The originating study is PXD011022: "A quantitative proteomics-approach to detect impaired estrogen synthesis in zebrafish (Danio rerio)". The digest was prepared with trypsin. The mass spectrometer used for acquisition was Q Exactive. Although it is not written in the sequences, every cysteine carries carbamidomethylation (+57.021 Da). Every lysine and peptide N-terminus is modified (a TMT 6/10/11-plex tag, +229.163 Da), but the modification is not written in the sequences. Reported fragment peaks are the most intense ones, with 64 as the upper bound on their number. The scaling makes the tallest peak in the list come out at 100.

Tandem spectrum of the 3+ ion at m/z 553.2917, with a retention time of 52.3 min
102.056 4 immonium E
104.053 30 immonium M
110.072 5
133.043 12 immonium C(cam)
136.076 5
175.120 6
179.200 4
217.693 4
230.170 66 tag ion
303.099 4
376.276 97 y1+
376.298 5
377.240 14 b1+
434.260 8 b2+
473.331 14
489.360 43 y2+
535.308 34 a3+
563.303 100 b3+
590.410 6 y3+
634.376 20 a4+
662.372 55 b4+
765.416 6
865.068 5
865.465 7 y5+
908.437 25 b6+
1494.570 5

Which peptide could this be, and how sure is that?
FGEVMDCTIK 99%

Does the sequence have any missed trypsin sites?
There are none.

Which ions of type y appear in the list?
y1, y2, y3 and y5.

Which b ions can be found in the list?
b1, b2, b3, b4 and b6.